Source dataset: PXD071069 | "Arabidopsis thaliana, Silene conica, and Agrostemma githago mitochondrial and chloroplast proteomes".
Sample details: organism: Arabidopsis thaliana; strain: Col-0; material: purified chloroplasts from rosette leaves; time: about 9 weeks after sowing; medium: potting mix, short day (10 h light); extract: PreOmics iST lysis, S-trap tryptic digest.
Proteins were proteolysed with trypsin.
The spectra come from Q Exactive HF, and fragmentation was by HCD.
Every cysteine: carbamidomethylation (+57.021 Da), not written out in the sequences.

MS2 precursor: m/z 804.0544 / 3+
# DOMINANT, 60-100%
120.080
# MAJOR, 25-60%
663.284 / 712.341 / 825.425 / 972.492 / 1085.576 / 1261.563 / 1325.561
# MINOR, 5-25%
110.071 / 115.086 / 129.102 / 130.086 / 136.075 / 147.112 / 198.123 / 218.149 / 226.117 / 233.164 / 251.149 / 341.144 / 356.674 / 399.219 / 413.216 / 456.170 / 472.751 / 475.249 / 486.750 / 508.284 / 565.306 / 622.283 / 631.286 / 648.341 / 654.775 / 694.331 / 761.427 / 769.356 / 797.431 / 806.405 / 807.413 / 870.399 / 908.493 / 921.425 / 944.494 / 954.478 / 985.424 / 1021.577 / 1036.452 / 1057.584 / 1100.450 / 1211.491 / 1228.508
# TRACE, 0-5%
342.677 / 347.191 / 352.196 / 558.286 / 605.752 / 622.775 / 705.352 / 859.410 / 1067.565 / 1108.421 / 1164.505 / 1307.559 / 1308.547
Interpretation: LHTGVGM[Oxidation]IFLPQDDTFM[Oxidation]QEAK 0.99
Modifications: oxidation on M7 and oxidation on M17 | Formula: C106H164N26O34S2 | Theoretical neutral mass: 2409.1345 Da | Intensity explained: 93% | Bond coverage: 18 of 20 | Residues the ladder does not order: L1-H2, G4-V5
Annotation: 120.080 -> imm. F; 825.425 -> b8; 1325.561 -> y11; 663.284 -> y11++; 712.341 -> b7; 972.492 -> b9; 1261.563 -> y11-CH4SO; 1085.576 -> b10; 226.117 -> PQ internal; 1100.450 -> y9; 356.674 -> b7++; 1021.577 -> b10-CH4SO; 341.144 -> PQD internal; 1036.452 -> y9-CH4SO; 908.493 -> b9-CH4SO; 631.286 -> y11-CH4SO++; 251.149 -> b2; 985.424 -> y8; 218.149 -> y2; 456.170 -> PQDD internal; 870.399 -> y7; 622.283 -> y5; 797.431 -> a8; 147.112 -> y1; 565.306 -> b6; 413.216 -> b8++; 807.413 -> b8-H2O; 198.123 -> PQ-CO internal; 769.356 -> y6; 654.775 -> y11-NH3++; 1228.508 -> y10; 129.102 -> y1-H2O; 475.249 -> y4; 944.494 -> a9; 508.284 -> b5; 954.478 -> b9-H2O; 694.331 -> b7-H2O; 1211.491 -> y10-NH3; 921.425 -> y8-CH4SO; 110.071 -> imm. H; 486.750 -> b9++; 1057.584 -> a10; 648.341 -> b7-CH4SO; 130.086 -> y1-NH3; 806.405 -> y7-CH4SO; 761.427 -> b8-CH4SO; 558.286 -> y5-CH4SO; 705.352 -> y6-CH4SO; 347.191 -> y3; 1067.565 -> b10-H2O; 1307.559 -> y11-H2O; 605.752 -> y10-H2O++; 1164.505 -> y10-CH4SO; 352.196 -> b3